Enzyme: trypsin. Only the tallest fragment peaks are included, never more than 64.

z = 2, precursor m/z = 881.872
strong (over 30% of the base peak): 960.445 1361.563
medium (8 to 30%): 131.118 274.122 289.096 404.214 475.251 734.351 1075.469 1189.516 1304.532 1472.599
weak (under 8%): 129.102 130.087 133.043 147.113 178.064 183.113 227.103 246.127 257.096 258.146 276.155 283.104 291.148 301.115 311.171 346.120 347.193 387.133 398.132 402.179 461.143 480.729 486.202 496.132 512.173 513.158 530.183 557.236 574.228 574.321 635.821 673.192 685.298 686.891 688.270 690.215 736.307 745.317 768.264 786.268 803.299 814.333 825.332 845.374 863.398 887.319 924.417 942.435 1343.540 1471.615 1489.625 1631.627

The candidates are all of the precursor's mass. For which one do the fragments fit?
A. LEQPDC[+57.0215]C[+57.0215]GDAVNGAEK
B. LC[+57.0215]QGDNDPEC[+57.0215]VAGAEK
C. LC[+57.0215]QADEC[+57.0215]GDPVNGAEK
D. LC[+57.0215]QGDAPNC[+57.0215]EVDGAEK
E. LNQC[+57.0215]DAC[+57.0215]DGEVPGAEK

Candidate B, LC[+57.0215]QGDNDPEC[+57.0215]VAGAEK.

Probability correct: 0.99
Peak annotations: 129.102: y1-H2O; 130.087: y1-NH3; 133.043: Imm-C(cam); 147.113: y1; 227.103: int. PE; 246.127: a2; 258.146: y2-H2O; 274.122: b2; 276.155: y2; 289.096: int. C[+57.0215]Q; 301.115: int. QGD; 346.120: int. C[+57.0215]QG; 347.193: y3; 387.133: int. PEC[+57.0215]; 402.179: b3; 404.214: y4; 461.143: int. C[+57.0215]QGD; 475.251: y5; 480.729: y9 2+; 486.202: int. PEC[+57.0215]V; 557.236: int. PEC[+57.0215]VA; 574.228: b5; 574.321: y6; 688.270: b6; 734.351: y7; 736.307: y14-H2O 2+; 745.317: y14 2+; 786.268: b7-NH3; 803.299: b7; 825.332: y15 2+; 845.374: y8-H2O; 863.398: y8; 942.435: y9-H2O; 960.445: y9; 1075.469: y10; 1189.516: y11; 1304.532: y12; 1343.540: y13-H2O; 1361.563: y13; 1471.615: y14-H2O; 1472.599: y14-NH3; 1489.625: y14; 1631.627: y15-H2O